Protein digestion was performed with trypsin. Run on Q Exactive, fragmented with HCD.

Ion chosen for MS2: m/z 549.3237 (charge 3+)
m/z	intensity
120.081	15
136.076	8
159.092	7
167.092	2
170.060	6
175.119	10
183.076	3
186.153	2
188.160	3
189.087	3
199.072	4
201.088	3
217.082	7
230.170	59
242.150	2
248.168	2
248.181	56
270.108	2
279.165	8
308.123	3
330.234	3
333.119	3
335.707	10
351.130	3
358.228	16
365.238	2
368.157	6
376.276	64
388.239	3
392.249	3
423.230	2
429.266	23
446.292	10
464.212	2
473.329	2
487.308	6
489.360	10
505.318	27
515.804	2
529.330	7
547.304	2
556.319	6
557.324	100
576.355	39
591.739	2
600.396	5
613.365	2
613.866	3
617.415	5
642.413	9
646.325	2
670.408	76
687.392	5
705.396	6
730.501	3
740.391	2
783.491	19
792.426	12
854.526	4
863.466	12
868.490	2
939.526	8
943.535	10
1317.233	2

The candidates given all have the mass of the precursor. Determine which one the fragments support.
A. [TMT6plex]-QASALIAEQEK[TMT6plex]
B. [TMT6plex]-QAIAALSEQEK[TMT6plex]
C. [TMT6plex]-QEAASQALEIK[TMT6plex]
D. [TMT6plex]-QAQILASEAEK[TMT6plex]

Answer: D ([TMT6plex]-QAQILASEAEK[TMT6plex]).

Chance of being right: 99%
Fragment assignments: 183.08 -> EA-H2O internal, 189.09 -> SE-CO internal, 199.07 -> SE-H2O internal, 201.09 -> EA internal, 217.08 -> SE internal, 230.17 -> tag ion, 242.15 -> QI internal, 330.23 -> a1, 358.23 -> b1, 376.28 -> y1, 423.23 -> y6-H2O(2+), 429.27 -> b2, 487.31 -> y2-H2O, 505.32 -> y2, 529.33 -> a3, 557.32 -> b3, 576.36 -> y3, 642.41 -> a4, 670.41 -> b4, 687.39 -> y4-H2O, 705.40 -> y4, 783.49 -> b5, 792.43 -> y5, 854.53 -> b6, 863.47 -> y6